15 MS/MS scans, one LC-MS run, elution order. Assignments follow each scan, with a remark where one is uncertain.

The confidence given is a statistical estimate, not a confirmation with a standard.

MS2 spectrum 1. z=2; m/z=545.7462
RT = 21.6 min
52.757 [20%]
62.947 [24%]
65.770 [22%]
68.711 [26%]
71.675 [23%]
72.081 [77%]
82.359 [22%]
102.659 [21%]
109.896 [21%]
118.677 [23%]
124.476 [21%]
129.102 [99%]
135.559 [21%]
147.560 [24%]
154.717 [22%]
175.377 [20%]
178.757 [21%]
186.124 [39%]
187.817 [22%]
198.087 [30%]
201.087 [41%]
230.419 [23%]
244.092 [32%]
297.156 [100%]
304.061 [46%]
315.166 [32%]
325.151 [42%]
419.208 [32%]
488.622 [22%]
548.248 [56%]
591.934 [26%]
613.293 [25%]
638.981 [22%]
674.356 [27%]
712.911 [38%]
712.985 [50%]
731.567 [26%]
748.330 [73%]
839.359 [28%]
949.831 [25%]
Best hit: EGGVAEEPM[+15.9949]R
Est. probability: 0.90
Chemical formula: C43H71N13O18S; Intensity explained: 25%; Neutral mass: 1089.478 Da
Fragment ions: 419.21 = y3 +PM[+15.9949]R, 548.25 = y4 +E, 748.33 = y6 +AE, 244.09 = b3 +EGG, 613.29 = y5-CH4SO, 325.15 = b4-H2O, 72.08 = Imm-V

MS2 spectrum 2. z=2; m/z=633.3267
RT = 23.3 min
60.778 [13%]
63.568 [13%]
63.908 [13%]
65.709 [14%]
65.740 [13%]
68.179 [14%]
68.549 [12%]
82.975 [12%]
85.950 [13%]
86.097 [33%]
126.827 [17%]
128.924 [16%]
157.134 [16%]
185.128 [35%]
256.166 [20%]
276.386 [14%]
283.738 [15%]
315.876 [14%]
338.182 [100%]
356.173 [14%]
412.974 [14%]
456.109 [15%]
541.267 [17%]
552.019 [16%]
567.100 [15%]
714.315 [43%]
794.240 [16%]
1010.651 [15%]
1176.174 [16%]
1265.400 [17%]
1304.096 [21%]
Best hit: IAAAETAGKDYR
Est. probability: 0.90
Chemical formula: C54H88N16O19; Intensity explained: 36%; Neutral mass: 1264.639 Da
Fragment ions: 338.18 = y2 +YR, 541.27 = y10^2, 185.13 = b2 +IA, 256.17 = b3 +A, 157.13 = a2, 86.10 = Imm-L/I

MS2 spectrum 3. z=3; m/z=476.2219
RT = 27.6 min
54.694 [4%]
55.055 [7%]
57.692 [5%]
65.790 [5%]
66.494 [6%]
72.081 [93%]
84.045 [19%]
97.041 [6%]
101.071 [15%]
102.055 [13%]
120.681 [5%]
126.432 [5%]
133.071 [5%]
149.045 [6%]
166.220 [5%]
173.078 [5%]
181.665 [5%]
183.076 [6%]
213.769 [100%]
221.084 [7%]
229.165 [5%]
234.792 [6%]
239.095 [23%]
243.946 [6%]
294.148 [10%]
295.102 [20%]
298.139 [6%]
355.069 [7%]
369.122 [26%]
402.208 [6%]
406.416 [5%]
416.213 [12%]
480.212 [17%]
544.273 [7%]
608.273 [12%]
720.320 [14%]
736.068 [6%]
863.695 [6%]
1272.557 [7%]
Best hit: KFEDAEVQADM[+15.9949]K
Est. probability: 0.90
Chemical formula: C60H95N15O23S; Intensity explained: 40%; Neutral mass: 1425.644 Da
Fragment ions: 294.15 = y2 +M[+15.9949]K, 480.21 = y4 +AD, 608.27 = y5 +Q, 720.32 = b6, 416.21 = y4-CH4SO, 544.27 = y5-CH4SO, 72.08 = Imm-V, 84.05 = Imm-E-H2O, 101.07 = Imm-Q, 102.06 = Imm-E

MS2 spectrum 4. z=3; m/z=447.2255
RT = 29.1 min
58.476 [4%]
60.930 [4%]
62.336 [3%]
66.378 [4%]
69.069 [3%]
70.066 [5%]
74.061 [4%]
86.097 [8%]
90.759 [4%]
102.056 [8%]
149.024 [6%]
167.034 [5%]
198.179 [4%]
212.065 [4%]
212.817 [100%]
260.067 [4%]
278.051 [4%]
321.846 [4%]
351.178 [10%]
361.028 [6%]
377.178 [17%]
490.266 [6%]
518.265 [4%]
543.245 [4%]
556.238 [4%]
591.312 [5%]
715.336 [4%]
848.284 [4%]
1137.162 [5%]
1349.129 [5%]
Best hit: NHVPTAETISDR
Est. probability: 0.90
Chemical formula: C55H90N18O21; Intensity explained: 25%; Neutral mass: 1338.655 Da
Fragment ions: 377.18 = y3 +SDR, 490.27 = y4 +I, 591.31 = y5 +T, 351.18 = b3 +NHV, 70.07 = Imm-P, 74.06 = Imm-T, 86.10 = Imm-L/I, 102.06 = Imm-E

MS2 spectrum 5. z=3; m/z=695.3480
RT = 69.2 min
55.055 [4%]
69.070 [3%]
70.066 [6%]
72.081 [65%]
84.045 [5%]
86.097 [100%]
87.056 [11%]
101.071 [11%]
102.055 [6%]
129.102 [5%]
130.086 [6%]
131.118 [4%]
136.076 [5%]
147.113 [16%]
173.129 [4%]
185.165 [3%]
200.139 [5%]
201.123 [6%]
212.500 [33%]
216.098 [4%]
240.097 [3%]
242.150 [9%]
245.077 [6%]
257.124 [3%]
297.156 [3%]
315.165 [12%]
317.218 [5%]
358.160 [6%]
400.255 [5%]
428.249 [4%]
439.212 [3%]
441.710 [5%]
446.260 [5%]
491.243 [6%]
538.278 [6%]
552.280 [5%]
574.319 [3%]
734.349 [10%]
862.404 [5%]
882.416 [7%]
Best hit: GMHLVTNEVIQQC[+57.0215]QEGLK
Est. probability: 0.99
Chemical formula: C87H146N26O29S2; Intensity explained: 80%; Neutral mass: 2083.022 Da
Fragment ions: 147.11 = y1 +K, 317.22 = y3 +GL, 446.26 = y4 +E, 574.32 = y5 +Q, 734.35 = y6 +C[+57.0215], 862.40 = y7 +Q, 552.28 = y9^2 +IQ, 439.21 = b4, 538.28 = b5 +V, 882.42 = b8 +TNE, 441.71 = b8^2, 491.24 = b9^2 +V, 129.10 = y1-H2O, 130.09 = y1-NH3, 428.25 = y4-H2O, 173.13 = int VT-CO, 201.12 = int VT, 216.10 = int TN, 242.15 = int IQ, 257.12 = int QQ, 297.16 = int VTN-H2O, 315.17 = int VTN, 72.08 = Imm-V, 84.05 = Imm-E-H2O, 86.10 = Imm-L/I, 87.06 = Imm-N, 101.07 = Imm-Q, 102.06 = Imm-E

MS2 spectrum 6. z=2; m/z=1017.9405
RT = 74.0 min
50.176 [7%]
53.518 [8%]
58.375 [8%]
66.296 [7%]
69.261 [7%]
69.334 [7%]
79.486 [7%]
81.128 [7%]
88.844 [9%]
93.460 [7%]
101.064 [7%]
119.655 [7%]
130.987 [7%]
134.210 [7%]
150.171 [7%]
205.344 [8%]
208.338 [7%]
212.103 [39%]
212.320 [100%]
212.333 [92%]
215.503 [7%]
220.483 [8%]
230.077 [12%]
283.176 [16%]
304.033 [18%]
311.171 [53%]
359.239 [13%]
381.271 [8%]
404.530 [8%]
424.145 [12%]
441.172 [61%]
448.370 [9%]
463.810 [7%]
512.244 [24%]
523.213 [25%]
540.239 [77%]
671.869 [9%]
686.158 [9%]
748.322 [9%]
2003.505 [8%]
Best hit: DNPNVPNDFM[+15.9949]DTDGGAAIR
Est. probability: 0.60
Neutral mass: 2033.866 Da
Fragment ions: 359.24 = y3 +AIR, 748.32 = y14^2, 230.08 = b2 +DN, 441.17 = b4 +PN, 540.24 = b5 +V, 424.15 = b4-NH3, 523.21 = b5-NH3, 512.24 = a5, 311.17 = int PNV

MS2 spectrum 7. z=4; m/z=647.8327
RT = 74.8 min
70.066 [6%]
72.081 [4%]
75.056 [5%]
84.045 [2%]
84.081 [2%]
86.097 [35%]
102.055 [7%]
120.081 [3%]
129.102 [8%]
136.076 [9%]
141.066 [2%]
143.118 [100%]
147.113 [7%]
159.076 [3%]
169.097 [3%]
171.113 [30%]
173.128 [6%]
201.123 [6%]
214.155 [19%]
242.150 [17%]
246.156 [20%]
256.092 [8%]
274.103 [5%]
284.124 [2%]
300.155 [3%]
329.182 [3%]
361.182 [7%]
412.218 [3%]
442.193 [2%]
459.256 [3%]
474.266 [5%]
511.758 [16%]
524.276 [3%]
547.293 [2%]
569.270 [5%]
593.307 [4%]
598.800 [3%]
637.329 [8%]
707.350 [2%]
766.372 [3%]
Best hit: GIEGSPHAHDAIKVEPAIEYLDAR
Est. probability: 0.90
Chemical formula: C114H178N32O37; Intensity explained: 65%; Neutral mass: 2587.302 Da
Fragment ions: 246.16 = y2 +AR, 361.18 = y3 +D, 474.27 = y4 +L, 637.33 = y5 +Y, 766.37 = y6 +E, 524.28 = y9^2 +PAI, 171.11 = b2 +GI, 300.16 = b3 +E, 143.12 = a2, 169.10 = int PA, 70.07 = Imm-P, 72.08 = Imm-V, 84.05 = Imm-E-H2O, 84.08 = Imm-K-NH3, 86.10 = Imm-L/I, 102.06 = Imm-E, 136.08 = Imm-Y
Likely co-fragmented peptide: ASDPAFNPYWK, 2+, precursor 648.31. Ions: 147.11 = y1, 159.08 = b2, 274.10 = b3, 442.19 = b5, 593.31 = y4, 707.35 = y5

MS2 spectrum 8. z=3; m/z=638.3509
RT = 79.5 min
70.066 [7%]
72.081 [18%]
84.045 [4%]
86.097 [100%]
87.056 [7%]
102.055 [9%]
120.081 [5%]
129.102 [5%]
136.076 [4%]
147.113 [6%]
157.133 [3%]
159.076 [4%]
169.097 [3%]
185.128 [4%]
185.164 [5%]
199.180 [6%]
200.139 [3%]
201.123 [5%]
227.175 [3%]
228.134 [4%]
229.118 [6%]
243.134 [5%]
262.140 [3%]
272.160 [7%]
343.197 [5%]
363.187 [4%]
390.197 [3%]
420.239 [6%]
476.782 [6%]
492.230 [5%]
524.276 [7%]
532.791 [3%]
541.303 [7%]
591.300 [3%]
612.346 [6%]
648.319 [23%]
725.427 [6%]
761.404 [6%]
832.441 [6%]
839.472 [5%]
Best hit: RPVTTGLNLEAIGVETDK
Est. probability: 0.99
Chemical formula: C82H141N23O29; Intensity explained: 87%; Neutral mass: 1912.031 Da
Fragment ions: 147.11 = y1 +K, 262.14 = y2 +D, 363.19 = y3 +T, 492.23 = y4 +E, 591.30 = y5 +V, 648.32 = y6 +G, 761.40 = y7 +I, 832.44 = y8 +A, 612.35 = b6, 725.43 = b7 +L, 839.47 = b8 +N, 420.24 = b8^2, 476.78 = b9^2 +L, 541.30 = b10^2 +E, 129.10 = y1-H2O, 532.79 = b10-NH3^2, 157.13 = int AI-CO, 159.08 = int TG, 185.13 = int AI, 200.14 = int LN-CO, 201.12 = int VT, 228.13 = int LN, 229.12 = int VE, 243.13 = int LE, 272.16 = int TGL, 70.07 = Imm-P, 72.08 = Imm-V, 84.05 = Imm-E-H2O, 86.10 = Imm-L/I, 87.06 = Imm-N, 102.06 = Imm-E

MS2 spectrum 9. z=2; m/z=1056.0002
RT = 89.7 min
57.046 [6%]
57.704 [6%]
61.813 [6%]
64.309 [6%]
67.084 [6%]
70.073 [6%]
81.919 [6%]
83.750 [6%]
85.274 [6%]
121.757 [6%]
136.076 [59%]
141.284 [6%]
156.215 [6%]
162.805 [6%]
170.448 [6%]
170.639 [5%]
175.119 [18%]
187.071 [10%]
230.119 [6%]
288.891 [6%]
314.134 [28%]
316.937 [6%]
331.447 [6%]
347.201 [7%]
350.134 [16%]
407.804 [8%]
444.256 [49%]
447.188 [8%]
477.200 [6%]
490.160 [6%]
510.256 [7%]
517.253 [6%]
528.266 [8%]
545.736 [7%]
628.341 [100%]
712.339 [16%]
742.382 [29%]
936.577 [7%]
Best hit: GEYPTDTIYTDLNPSPATR
Est. probability: 0.90
Chemical formula: C92H139N23O34; Intensity explained: 67%; Neutral mass: 2109.986 Da
Fragment ions: 175.12 = y1 +R, 347.20 = y3 +AT, 444.26 = y4 +P, 628.34 = y6 +PS, 742.38 = y7 +N, 187.07 = b2 +GE, 350.13 = b3 +Y, 447.19 = b4 +P, 314.13 = int PTD, 477.20 = int YPTD, 528.27 = int PTDTI, 136.08 = Imm-Y

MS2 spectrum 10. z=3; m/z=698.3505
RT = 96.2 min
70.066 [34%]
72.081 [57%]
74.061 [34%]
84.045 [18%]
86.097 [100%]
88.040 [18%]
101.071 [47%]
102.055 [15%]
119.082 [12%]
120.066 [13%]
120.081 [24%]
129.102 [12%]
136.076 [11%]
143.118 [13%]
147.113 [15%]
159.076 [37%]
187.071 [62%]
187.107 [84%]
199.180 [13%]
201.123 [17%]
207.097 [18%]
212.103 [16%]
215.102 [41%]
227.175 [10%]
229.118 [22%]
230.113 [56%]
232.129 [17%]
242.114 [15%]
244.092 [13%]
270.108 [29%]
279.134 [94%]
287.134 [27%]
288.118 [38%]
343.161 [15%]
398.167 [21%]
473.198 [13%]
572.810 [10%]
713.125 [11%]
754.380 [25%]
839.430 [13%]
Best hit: DATQGIFTDIPRDELVM[+15.9949]R
Est. probability: 0.90
Chemical formula: C89H145N25O31S; Intensity explained: 64%; Neutral mass: 2092.030 Da
Fragment ions: 572.81 = y9^2, 754.38 = y12^2 +FTD, 839.43 = y14^2 +GI, 187.07 = b2 +DA, 288.12 = b3 +T, 473.20 = b5 +QG, 270.11 = b3-H2O, 398.17 = b4-H2O, 88.04 = a1, 159.08 = a2, 201.12 = int DI-CO, 212.10 = int TQ-H2O, 229.12 = int DI, 230.11 = int TQ, 287.13 = int TQG, 70.07 = Imm-P, 72.08 = Imm-V, 74.06 = Imm-T, 84.05 = Imm-E-H2O, 86.10 = Imm-L/I, 101.07 = Imm-Q, 102.06 = Imm-E, 120.08 = Imm-F

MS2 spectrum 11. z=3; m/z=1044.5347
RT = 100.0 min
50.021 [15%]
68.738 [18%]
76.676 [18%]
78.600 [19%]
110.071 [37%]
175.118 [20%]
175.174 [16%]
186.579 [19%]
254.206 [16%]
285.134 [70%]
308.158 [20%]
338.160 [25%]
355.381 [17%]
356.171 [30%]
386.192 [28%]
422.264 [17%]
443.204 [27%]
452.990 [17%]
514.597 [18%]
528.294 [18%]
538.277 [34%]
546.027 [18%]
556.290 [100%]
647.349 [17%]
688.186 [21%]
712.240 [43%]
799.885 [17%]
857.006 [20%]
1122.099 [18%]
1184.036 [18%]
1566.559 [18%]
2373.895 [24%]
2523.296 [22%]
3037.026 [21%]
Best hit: HFASLPVSSNPIPLGGQSHTPAEFIGSEVR
Est. probability: 0.60
Neutral mass: 3130.582 Da
Fragment ions: 175.12 = y1 +R, 285.13 = b2 +HF, 356.17 = b3 +A, 443.20 = b4 +S, 556.29 = b5 +L, 338.16 = b3-H2O, 538.28 = b5-H2O, 528.29 = a5, 110.07 = Imm-H

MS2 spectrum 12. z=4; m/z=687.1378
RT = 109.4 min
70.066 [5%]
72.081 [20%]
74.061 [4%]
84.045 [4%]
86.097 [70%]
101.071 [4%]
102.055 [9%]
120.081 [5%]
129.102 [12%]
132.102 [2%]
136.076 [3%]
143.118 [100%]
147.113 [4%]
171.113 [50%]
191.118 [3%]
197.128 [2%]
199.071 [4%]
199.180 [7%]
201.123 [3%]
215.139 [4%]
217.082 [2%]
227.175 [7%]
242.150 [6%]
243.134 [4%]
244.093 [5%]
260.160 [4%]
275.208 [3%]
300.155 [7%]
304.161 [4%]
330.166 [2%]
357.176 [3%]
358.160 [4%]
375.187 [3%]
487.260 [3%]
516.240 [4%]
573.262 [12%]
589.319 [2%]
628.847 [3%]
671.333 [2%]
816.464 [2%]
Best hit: GLESTGAIVKPYVIQETLSEEILKK
Est. probability: 0.60
Neutral mass: 2744.522 Da
Fragment ions: 147.11 = y1 +K, 74.06 = y1^2, 275.21 = y2 +K, 171.11 = b2 +GL, 300.16 = b3 +E, 129.10 = y1-H2O, 143.12 = a2, 197.13 = int TL-H2O, 199.07 = int ES-H2O, 199.18 = int IL-CO, 201.12 = int LS, 215.14 = int TL, 217.08 = int ES, 227.18 = int IL, 242.15 = int IQ, 243.13 = int LE, 330.17 = int LES, 70.07 = Imm-P, 72.08 = Imm-V, 84.05 = Imm-E-H2O, 86.10 = Imm-L/I, 101.07 = Imm-Q, 102.06 = Imm-E, 136.08 = Imm-Y

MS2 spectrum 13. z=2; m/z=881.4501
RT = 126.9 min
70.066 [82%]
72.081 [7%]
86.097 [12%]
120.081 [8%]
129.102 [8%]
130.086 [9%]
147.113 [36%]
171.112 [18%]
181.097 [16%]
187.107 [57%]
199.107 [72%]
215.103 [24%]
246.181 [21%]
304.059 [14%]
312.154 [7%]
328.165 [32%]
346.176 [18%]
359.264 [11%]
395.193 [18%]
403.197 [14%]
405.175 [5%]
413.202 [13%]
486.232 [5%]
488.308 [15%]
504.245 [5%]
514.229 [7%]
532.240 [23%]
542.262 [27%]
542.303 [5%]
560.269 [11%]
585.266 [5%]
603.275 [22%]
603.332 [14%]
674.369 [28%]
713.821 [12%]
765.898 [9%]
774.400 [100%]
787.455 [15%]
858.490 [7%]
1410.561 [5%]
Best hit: DVPTFGEASAIADEIVK
Est. probability: 0.99
Chemical formula: C78H124N18O28; Intensity explained: 92%; Neutral mass: 1760.886 Da
Fragment ions: 147.11 = y1 +K, 246.18 = y2 +V, 359.26 = y3 +I, 488.31 = y4 +E, 603.33 = y5 +D, 674.37 = y6 +A, 787.46 = y7 +I, 858.49 = y8 +A, 774.40 = y15^2, 215.10 = b2 +DV, 312.15 = b3 +P, 413.20 = b4 +T, 560.27 = b5 +F, 129.10 = y1-H2O, 130.09 = y1-NH3, 395.19 = b4-H2O, 542.26 = b5-H2O, 187.11 = a2, 171.11 = int PT-CO, 181.10 = int PT-H2O, 199.11 = int PT, 328.17 = int PTF-H2O, 346.18 = int PTF, 403.20 = int PTFG, 405.18 = int FGEA, 532.24 = int PTFGE, 603.28 = int PTFGEA, 70.07 = Imm-P, 72.08 = Imm-V, 86.10 = Imm-L/I, 120.08 = Imm-F

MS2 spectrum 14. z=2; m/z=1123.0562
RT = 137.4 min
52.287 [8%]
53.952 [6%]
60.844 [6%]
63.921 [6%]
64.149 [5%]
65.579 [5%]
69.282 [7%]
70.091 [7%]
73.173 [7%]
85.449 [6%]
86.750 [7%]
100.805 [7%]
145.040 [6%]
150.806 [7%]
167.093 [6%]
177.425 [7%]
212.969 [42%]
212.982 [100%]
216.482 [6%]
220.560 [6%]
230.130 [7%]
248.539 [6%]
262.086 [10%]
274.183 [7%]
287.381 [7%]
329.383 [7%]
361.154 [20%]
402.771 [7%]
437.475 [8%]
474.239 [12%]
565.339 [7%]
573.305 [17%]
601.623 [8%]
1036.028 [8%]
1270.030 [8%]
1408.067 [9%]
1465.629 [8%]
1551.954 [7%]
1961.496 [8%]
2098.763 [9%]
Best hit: M[+15.9949]NVLVPTVFAQPNFFDAYR
Est. probability: 0.60
Neutral mass: 2244.098 Da
Fragment ions: 262.09 = b2 +M[+15.9949]N, 361.15 = b3 +V, 474.24 = b4 +L, 573.31 = b5 +V

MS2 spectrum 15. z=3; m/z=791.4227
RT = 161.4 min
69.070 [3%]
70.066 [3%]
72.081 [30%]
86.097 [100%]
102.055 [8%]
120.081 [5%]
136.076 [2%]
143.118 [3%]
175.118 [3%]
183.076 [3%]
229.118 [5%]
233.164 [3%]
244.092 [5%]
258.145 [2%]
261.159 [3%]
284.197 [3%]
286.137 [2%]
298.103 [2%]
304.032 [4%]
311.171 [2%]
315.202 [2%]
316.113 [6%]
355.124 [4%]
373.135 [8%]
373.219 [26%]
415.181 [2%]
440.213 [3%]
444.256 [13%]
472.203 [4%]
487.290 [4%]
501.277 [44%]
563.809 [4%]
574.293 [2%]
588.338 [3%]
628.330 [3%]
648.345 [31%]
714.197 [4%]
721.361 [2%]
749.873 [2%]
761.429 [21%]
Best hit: YPIITPNDLVEADGIIFGAPTR
Est. probability: 0.90
Chemical formula: C109H170N26O33; Intensity explained: 88%; Neutral mass: 2371.246 Da
Fragment ions: 175.12 = y1 +R, 373.22 = y3 +PT, 444.26 = y4 +A, 501.28 = y5 +G, 648.35 = y6 +F, 761.43 = y7 +I, 487.29 = b4, 588.34 = b5 +T, 229.12 = int DL, 233.16 = int IF-CO, 244.09 = int ADG, 261.16 = int IF, 284.20 = int GII, 286.14 = int DGI, 298.10 = int EAD-H2O, 316.11 = int EAD, 373.14 = int EADG, 415.18 = int VEAD, 440.21 = int PNDL, 70.07 = Imm-P, 72.08 = Imm-V, 86.10 = Imm-L/I, 102.06 = Imm-E, 120.08 = Imm-F, 136.08 = Imm-Y

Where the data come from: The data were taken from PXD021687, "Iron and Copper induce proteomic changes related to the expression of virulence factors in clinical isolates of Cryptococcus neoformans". The material is from Cryptococcus neoformans VNI. The study asks how combined iron and copper exposure changes the cytoplasmic proteome of two clinical isolates of Cryptococcus neoformans var. grubii VNI with high and low pathogenicity. Each isolate was grown in minimal medium with or without 50 µM iron plus 500 µM copper, in four biological replicates, and the conditions were compared by label-free quantitative proteomics. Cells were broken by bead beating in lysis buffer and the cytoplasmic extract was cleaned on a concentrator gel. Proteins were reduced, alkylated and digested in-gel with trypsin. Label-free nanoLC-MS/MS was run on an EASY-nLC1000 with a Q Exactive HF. The sample: strain: clinical isolate 2807 (VNI); material: cytoplasmic protein extract of yeast cells; medium: minimal medium. Enzymatic digestion was performed using trypsin. Instrument of acquisition: Q Exactive HF.